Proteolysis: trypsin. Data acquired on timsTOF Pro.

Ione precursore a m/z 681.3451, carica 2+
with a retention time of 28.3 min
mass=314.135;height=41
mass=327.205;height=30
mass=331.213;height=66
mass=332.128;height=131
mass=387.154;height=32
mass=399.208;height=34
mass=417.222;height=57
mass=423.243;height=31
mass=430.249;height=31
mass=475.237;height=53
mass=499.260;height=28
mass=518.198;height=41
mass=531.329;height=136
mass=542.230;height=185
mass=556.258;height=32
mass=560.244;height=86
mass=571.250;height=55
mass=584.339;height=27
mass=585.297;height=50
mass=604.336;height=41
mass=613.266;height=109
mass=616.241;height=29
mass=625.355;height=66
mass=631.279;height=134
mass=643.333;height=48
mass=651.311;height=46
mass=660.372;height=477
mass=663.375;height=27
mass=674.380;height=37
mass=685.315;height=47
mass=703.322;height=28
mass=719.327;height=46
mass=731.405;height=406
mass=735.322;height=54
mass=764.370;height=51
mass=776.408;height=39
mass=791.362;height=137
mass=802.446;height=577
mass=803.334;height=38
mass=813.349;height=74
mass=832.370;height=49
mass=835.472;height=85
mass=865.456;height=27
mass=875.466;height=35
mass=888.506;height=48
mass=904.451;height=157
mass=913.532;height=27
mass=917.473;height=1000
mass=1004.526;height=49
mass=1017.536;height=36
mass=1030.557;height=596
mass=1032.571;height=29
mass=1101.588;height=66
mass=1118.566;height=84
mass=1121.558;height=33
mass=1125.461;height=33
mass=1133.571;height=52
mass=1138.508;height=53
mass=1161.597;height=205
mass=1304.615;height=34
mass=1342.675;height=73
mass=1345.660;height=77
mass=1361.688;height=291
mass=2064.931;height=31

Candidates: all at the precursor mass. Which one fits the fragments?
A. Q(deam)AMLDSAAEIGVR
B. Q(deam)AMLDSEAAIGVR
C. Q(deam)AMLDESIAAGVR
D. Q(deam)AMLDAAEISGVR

Pick D, Q(deam)AMLDAAEISGVR.

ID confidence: 98%
Marked peaks: 331.21 [y3] | 332.13 [b3] | 387.15 [DAAE internal] | 531.33 [y5] | 542.23 [b5-H2O] | 560.24 [b5] | 613.27 [b6-H2O] | 631.28 [b6] | 660.37 [y6] | 731.41 [y7] | 802.45 [y8] | 813.35 [b8-H2O] | 917.47 [y9] | 1030.56 [y10] | 1161.60 [y11] | 1361.69 [prec]